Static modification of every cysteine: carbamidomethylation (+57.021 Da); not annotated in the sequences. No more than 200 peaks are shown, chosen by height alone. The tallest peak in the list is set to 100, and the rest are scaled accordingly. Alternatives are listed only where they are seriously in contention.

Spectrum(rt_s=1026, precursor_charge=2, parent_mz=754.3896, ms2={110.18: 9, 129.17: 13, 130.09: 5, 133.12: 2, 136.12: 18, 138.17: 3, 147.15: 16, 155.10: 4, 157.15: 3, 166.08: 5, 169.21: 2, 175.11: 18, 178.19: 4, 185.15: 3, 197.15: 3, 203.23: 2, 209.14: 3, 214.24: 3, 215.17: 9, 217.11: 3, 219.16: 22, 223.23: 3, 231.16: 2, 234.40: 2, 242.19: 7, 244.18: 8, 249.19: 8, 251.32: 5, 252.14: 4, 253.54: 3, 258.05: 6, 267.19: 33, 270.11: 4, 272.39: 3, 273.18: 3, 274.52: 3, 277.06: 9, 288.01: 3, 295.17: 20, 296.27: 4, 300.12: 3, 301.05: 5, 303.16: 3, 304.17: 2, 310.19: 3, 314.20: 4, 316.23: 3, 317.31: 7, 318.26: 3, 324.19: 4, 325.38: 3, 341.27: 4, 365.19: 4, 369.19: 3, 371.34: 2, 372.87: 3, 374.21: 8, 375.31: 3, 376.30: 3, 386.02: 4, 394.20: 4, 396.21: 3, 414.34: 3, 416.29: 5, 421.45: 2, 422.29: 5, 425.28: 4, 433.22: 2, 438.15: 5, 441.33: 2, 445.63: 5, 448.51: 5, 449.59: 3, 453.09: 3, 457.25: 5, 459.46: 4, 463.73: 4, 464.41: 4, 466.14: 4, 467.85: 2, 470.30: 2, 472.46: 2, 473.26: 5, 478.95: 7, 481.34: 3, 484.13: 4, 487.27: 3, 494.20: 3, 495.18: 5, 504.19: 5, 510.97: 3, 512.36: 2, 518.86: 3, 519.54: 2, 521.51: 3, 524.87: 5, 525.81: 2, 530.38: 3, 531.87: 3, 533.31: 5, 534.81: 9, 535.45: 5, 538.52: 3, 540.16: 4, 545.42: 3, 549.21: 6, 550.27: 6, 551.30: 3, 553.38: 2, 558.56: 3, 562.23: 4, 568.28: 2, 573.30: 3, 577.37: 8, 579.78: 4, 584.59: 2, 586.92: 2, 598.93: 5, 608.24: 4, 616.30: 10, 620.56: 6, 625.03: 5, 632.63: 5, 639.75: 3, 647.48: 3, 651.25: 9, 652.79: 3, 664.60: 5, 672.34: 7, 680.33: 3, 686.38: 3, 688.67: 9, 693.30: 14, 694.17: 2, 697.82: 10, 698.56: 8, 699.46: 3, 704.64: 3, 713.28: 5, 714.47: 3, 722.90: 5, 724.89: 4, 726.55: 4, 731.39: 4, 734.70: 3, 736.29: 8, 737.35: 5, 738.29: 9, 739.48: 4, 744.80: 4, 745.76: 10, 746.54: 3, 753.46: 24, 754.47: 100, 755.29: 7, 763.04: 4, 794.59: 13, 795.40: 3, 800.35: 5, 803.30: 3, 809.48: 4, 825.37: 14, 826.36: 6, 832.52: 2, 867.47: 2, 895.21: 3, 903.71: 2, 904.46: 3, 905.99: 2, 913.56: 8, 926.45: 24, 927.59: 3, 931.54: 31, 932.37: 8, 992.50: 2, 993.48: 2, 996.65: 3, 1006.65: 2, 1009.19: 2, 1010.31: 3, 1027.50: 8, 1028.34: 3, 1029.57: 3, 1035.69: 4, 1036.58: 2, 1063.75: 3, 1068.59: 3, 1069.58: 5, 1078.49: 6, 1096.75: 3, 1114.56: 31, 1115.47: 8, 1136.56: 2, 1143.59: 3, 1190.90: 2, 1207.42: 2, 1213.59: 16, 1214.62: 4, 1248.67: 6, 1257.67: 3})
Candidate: IYYHHTGYVGGIK
Probability correct: 0.99
Calculated monoisotopic mass: 1506.7619 Da; Error: +1.8 ppm; Explained intensity: 19%; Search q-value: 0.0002; From protein: Large ribosomal subunit protein uL13 (rplM, P57471); Position in protein: 73-85; Precursor neutral mass: 1506.765 Da
Identified fragments:
- y1, 147.15
- y3, 317.31
- y4, 374.21
- y5, 473.26
- y7, 693.30
- y8, 794.59
- y9, 931.54
- y10, 1068.59
- y12++, 697.82
- b2, 277.06
- b4, 577.37
- b11, 1248.67
- y1-H2O, 129.17
- y2-H2O, 242.19
- b3-H2O, 422.29
- a2, 249.19
- a5, 686.38
- p-H2O++, 745.76
- immonium H, 110.18
- immonium Y, 136.12
- y4 13C, 375.31
- y7 13C, 694.17
- y8 13C, 795.40
- y9 13C, 932.37

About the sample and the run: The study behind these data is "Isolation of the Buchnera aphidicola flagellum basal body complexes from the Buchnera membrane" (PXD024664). Taxon: Buchnera aphidicola str. APS (Acyrthosiphon pisum). The sample: strain: APS (symbiont of Acyrthosiphon pisum); material: Buchnera cells isolated from pea aphids; host: Acyrthosiphon pisum line LSR1, 4th instar. The digesting enzyme was trypsin. Acquisition was done on Orbitrap Fusion. Fragment m/z values are accurate only to about 0.5.